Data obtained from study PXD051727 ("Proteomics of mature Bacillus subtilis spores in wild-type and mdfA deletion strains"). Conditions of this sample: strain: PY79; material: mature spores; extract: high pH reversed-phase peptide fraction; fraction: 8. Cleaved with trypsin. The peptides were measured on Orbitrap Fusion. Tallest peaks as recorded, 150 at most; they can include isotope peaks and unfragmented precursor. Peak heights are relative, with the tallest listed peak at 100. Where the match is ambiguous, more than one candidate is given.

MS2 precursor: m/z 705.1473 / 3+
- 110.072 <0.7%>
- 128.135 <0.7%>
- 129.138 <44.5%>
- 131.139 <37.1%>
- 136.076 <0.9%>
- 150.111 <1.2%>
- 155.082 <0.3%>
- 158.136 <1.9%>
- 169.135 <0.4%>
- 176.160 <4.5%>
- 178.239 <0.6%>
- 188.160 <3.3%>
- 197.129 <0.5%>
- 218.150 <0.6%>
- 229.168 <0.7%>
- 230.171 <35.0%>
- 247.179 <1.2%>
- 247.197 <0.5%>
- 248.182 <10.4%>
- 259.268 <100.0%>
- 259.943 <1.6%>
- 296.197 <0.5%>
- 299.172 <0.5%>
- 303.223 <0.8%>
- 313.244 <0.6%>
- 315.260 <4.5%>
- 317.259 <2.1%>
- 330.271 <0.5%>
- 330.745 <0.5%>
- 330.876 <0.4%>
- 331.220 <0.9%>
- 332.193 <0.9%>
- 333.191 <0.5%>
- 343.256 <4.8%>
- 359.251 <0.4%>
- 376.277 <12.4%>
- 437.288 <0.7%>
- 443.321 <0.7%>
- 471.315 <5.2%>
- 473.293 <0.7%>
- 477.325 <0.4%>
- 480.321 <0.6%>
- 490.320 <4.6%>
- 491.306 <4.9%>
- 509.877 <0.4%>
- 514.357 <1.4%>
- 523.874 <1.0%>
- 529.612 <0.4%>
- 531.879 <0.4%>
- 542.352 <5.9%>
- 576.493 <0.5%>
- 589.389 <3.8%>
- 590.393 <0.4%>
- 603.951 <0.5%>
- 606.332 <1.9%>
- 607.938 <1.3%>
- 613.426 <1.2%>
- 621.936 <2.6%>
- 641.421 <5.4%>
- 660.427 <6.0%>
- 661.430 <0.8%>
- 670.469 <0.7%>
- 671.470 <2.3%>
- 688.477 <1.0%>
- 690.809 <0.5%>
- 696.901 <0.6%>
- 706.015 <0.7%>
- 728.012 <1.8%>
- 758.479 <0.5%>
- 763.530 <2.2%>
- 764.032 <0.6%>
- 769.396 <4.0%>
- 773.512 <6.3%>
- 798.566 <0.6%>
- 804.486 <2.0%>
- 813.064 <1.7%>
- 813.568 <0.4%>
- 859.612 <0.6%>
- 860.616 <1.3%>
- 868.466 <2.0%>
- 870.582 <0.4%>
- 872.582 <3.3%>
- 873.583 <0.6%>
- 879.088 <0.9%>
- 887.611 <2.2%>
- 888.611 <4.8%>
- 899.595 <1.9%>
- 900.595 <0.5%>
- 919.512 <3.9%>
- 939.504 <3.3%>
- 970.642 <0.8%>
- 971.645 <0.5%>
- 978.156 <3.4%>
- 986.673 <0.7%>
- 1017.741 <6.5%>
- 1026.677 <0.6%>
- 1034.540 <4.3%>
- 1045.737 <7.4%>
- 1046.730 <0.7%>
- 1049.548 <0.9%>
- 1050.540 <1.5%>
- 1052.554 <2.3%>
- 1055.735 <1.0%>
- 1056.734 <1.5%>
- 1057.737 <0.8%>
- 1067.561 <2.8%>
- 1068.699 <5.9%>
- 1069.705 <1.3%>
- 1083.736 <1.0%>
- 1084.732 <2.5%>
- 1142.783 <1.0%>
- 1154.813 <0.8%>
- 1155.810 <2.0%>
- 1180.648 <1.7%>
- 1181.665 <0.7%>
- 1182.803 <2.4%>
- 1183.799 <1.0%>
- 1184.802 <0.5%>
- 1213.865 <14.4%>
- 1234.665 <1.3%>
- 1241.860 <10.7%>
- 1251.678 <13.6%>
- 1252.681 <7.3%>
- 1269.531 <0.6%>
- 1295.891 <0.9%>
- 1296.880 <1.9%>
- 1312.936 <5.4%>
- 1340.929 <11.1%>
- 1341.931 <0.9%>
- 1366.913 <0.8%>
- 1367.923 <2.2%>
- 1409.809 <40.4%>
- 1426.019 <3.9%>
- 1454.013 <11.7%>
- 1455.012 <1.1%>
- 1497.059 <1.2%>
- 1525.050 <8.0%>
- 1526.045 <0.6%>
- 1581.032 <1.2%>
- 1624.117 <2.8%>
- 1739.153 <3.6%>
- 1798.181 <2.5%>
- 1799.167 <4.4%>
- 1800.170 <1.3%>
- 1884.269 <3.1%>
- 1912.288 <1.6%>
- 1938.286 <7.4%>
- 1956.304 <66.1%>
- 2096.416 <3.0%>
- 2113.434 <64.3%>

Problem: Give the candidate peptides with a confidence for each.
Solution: [TMT6plex]-TK[TMT6plex]K[TMT6plex]PVVLAVNK[TMT6plex], 0.99

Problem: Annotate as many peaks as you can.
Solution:
reporter ion	128.135
reporter ion	129.138
reporter ion	131.139
whole tag	230.171
a1	303.223
b1	331.220
y1-NH3	359.251
y1	376.277
y2-NH3	473.293
y2	490.320
y3	589.389
y3 M+1	590.393
y4	660.427
y4 M+1	661.430
b2-H2O	670.469
b2	688.477
y5	773.512
y6	872.582
y6 M+1	873.583
a3	1017.741
b3	1045.737
y8	1068.699
y8 M+1	1069.705
b4	1142.783
a5	1213.865
b5	1241.860
a6	1312.936
b6	1340.929
b6 M+1	1341.931
a7	1426.019
b7	1454.013
b7 M+1	1455.012
a8	1497.059
b8	1525.050
b8 M+1	1526.045
b9	1624.117
precursor	2113.434

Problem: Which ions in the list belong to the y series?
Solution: y1, y2, y3, y4, y5, y6 and y8.

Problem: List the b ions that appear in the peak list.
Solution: b1, b2, b3, b4, b5, b6, b7, b8 and b9.

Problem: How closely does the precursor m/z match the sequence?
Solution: The theoretical m/z is 705.1463, which gives an error of +1.5 ppm.

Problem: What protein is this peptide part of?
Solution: GTPase Der (der, P50743), residues 110 to 120.